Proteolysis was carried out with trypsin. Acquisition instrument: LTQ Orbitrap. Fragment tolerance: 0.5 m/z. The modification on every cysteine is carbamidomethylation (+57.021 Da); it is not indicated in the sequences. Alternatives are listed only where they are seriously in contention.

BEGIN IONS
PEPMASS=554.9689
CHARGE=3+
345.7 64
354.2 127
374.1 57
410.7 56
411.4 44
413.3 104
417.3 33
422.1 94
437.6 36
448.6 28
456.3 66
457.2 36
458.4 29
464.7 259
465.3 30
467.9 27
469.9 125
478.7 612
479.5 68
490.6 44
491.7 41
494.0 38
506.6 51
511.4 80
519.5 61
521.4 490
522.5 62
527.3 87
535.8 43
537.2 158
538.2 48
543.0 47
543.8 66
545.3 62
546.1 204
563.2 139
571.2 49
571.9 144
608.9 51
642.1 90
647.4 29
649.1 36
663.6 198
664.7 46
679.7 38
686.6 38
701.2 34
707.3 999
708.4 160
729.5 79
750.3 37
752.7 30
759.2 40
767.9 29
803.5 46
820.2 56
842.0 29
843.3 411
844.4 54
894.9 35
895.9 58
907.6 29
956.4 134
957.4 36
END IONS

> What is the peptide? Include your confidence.
KAEELASNIWFNLK
Confidence: confident, 99%
Competing matches: none found

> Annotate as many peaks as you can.
374.1 y3, 521.4 y4, 707.3 y5, 354.2 y5++, 511.4 y8++, 767.9 y13++, 571.2 b5, 642.1 b6, 843.3 b8, 422.1 b8++, 956.4 b9, 478.7 b9++, 571.9 b10++, 413.3 b8-H2O++, 469.9 b9-H2O++, 563.2 b10-NH3++ or b10-H2O++, 522.5 y4 M+1, 708.4 y5 M+1, 844.4 b8 M+1, 957.4 b9 M+1

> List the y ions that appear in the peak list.
y3, y4, y5, y8 and y13.

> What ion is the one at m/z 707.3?
The ion at m/z 707.3 is y5, corresponding to the last 5 residues (WFNLK), charge 1+.

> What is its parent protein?
ABA-responsive protein, putative, expressed (LOC_Os12g29400, Q2QQY9), residues 119 to 132; it is shared, with other genes numbering 1.

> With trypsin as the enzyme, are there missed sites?
Missed sites: 1, after K1.